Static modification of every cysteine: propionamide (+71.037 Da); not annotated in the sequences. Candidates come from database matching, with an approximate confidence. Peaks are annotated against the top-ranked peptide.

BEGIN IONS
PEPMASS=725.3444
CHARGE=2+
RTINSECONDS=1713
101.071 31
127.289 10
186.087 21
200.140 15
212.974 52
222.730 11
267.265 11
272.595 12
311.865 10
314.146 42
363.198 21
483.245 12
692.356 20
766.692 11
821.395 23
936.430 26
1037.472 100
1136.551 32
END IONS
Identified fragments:
imm. Q 101.071
b2 186.087
b3 314.146
y3 363.198
y6 692.356
y7 821.395
y8 936.430
y9 1037.472
y10 1136.551
Peptide call: ANQVTDESLESTR
Probability: 0.99
Runners-up: nothing close
Mods: none
Formula: C57H96N18O26
Monoisotopic mass: 1448.6743 Da
Precursor error: -0.0 ppm
Cleavages seen: 7 of 12
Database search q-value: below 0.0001
Source protein: Synaptosomal-associated protein (SNAP23, A0ABZ3NNG4)
Position in protein: 13-25
Species: Bos taurus
Order not shown by the fragments: A1-N2, S8-E10, S11-R13

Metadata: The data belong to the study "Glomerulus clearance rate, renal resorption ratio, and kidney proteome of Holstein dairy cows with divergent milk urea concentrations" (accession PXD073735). Sample origin: Bos taurus. For digestion, trypsin was used. The mass spectrometer used for acquisition was Q Exactive HF.